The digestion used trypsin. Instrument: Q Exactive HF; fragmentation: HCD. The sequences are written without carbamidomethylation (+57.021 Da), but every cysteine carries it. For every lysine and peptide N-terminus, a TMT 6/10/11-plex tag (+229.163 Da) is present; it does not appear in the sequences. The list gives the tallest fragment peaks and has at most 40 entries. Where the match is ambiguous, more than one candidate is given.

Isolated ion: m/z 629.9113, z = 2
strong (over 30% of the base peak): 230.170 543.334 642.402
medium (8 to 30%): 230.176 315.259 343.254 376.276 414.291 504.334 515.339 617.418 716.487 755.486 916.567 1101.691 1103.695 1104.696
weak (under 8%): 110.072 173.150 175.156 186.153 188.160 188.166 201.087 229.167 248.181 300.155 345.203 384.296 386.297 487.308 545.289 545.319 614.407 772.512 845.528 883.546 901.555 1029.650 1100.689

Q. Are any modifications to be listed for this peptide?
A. No modifications to list.

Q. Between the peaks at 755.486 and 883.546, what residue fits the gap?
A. Taking the difference yields 128.060, in agreement with glutamine (Q), residue mass 128.059.

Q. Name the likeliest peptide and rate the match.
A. LAEVIQK
Confidence: 0.99

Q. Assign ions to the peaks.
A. AE internal (201.087); cleaved tag (230.170); AEV internal (300.155); a1 (315.259); b1 (343.254); y1 (376.276); a2 (386.297); b2 (414.291); y2-NH3 (487.308); y2 (504.334); a3 (515.339); b3 (543.334); a4 (614.407); y3 (617.418); b4 (642.402); y4 (716.487); b5 (755.486); y5 (845.528); b6 (883.546); y6 (916.567)

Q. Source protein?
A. Aldehyde dehydrogenase family 16 member A1 (ALDH16A1, Q8IZ83), residues 108 to 114.